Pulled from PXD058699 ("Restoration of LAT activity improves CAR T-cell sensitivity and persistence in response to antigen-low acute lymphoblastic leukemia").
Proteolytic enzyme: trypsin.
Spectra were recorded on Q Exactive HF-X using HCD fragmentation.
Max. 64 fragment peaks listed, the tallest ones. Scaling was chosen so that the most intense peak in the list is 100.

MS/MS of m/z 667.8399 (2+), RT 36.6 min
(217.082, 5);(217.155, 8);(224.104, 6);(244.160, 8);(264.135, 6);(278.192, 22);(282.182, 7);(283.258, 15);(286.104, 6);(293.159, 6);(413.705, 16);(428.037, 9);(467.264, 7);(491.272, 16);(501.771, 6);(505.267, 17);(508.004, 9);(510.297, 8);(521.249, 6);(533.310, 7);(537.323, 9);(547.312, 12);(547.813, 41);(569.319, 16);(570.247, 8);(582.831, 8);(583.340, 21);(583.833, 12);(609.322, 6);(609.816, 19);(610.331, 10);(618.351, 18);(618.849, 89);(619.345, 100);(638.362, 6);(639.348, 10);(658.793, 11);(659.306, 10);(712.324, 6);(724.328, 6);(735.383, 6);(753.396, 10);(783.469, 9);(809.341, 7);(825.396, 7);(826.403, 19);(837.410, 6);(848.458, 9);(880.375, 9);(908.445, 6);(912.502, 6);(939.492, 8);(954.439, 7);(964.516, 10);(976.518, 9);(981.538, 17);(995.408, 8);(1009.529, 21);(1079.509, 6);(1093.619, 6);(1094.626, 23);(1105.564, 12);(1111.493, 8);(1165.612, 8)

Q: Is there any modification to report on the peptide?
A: Yes, list phosphorylation on S4, a SILAC label on K10 and a SILAC label on K11.

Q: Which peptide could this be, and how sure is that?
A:
#1 AALS(ph)EEELEK(+4)K(+4) | near certain

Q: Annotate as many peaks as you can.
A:
m/z 283.258: y2
m/z 491.272: y8-98^2
m/z 547.813: y9-98^2
m/z 583.340: y10-98^2
m/z 618.849: p-98^2
m/z 619.345: p-98^2+i
m/z 712.324: b7-98
m/z 783.469: y6
m/z 825.396: b8-98
m/z 912.502: y7
m/z 954.439: b9-98
m/z 981.538: y8-98
m/z 1079.509: y8
m/z 1094.626: y9-98

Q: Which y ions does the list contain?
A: y2, y6, y7 and y8.

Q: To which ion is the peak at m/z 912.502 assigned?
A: The signal at m/z 912.502 is annotated y7: the last 7 residues (EEELEKK), charge 1+.